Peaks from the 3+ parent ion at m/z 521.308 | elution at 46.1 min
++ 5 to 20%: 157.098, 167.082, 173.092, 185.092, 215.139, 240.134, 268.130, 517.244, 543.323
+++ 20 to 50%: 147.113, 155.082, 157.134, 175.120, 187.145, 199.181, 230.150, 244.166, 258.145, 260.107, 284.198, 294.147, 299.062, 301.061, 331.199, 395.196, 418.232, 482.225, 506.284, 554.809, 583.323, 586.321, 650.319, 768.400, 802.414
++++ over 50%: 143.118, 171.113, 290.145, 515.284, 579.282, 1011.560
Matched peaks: 143.118 a(2) | 147.113 y(1) | 171.113 b(2) | 244.166 y(2) | 284.198 b(3) | 506.284 y(11)++ | 554.809 y(12)++ | 583.323 y(13)++ | 1011.560 y(11)
Matches:
- AVLLGPPGAGKGTQAPK (90%)
Modified residues: none | Formula: C70H120N20O20 | Calculated mass: 1560.8988 Da | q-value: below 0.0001 | Organism: Equus caballus | Observed mass: 1560.902 Da
Further peaks fit a co-eluting peptide: MQKEITALAPSTM[+15.9949]K [z=3] - 260.107 b(2) | 294.147 y(2) | 395.196 y(3) | 517.244 b(4) | 579.282 y(5) | 650.319 y(6) | 802.414 b(7)

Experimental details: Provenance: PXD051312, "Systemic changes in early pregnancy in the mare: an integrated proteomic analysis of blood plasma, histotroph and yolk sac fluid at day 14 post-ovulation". Sample species: Equus caballus. For digestion, trypsin was used. Frag. method: HCD.